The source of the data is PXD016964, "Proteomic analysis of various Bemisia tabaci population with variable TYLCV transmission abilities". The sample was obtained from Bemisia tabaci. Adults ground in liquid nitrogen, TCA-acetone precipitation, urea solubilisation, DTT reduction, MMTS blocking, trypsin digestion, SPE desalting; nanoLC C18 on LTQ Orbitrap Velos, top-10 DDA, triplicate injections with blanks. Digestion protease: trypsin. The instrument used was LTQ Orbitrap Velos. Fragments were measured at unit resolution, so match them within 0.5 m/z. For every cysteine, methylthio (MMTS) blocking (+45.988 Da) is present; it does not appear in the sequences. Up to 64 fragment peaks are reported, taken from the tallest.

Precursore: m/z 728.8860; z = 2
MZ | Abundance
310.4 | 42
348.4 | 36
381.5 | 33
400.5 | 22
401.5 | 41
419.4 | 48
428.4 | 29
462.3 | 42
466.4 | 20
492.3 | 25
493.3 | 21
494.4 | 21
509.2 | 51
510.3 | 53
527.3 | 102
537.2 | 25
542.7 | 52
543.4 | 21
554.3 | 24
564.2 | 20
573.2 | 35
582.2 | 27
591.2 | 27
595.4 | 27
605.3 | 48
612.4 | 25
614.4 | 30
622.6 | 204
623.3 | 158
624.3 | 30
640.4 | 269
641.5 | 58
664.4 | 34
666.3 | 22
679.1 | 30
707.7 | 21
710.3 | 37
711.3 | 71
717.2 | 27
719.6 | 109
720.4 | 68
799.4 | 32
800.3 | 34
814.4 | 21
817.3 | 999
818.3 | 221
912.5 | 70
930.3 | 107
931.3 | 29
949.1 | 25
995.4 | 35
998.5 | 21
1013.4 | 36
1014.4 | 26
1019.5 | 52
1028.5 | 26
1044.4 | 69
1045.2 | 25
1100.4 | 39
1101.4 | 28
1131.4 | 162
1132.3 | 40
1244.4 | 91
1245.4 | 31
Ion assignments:
ion	m/z
y4	462.3
y5	591.2
y7	817.3
y8	930.3
y9	1044.4
y10	1131.4
y11	1244.4
y11 2+	622.6
b5	527.3
b6	640.4
b9	995.4
y5-H2O	573.2
y7-H2O	799.4
y7-NH3	800.3
b5-H2O	509.2
b5-NH3	510.3
b6-NH3	623.3
b6-NH3 M+1	624.3
b6 M+1	641.5
y7 M+1	818.3
y8 M+1	931.3
y9 M+1	1045.2
y10 M+1	1132.3
y11 M+1	1245.4
Match: IVISNIPEESNNK
ID confidence: very strong, 99%
Formula: C62H105N17O23 | Calculated monoisotopic mass: 1455.7569 Da | Precursor error: +0.4 ppm | Intensity explained: 67% | Protein match: RRM domain-containing protein (BEMITA_LOCUS11264, A0A9P0F7E3) | Taxon: Bemisia tabaci | Precursor neutral mass: 1455.757 Da